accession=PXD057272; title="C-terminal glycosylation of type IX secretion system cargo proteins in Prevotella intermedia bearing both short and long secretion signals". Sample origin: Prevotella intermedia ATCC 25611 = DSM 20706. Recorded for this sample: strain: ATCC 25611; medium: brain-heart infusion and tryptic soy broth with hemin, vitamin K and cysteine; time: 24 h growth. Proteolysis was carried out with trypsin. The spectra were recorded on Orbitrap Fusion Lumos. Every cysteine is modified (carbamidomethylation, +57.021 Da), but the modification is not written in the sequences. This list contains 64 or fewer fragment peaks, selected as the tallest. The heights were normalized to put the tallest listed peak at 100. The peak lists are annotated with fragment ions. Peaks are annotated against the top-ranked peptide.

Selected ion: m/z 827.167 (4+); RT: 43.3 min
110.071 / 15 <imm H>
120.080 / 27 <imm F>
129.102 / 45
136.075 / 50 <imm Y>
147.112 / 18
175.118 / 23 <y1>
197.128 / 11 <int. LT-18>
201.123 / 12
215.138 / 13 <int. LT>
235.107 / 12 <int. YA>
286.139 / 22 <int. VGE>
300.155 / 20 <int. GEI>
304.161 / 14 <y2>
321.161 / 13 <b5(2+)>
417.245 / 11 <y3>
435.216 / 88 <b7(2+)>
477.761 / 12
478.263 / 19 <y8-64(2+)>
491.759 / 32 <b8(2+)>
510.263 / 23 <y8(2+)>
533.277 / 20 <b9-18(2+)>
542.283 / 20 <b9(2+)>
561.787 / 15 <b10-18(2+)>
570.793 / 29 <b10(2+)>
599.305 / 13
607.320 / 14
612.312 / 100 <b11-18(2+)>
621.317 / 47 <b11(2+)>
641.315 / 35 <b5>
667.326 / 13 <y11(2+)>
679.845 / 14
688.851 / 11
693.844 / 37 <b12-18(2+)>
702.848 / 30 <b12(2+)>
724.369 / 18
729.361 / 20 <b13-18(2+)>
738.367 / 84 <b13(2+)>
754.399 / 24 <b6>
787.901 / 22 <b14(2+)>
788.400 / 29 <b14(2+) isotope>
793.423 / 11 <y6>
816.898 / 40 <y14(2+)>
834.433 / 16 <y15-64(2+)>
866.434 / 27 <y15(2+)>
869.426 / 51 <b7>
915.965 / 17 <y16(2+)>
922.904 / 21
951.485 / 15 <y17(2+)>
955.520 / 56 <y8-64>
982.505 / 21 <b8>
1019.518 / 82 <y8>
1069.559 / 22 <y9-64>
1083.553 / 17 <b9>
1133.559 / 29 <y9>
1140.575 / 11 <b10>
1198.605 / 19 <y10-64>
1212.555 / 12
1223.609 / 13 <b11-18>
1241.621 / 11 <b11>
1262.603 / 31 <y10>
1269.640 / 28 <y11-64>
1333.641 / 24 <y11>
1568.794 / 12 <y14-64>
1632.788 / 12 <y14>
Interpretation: AFREHIDLTGTYAVVGEIAENPETM[Oxidation]KIER - 0.99
Modified residues: oxidation on M25 | Calculated monoisotopic mass: 3304.6398 Da | Intensity explained: 89% | Cleavages seen: 19 of 28 | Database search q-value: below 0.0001 | Stretches of unproven order: A1-H5, G16-I18, P22-E23, T24-K26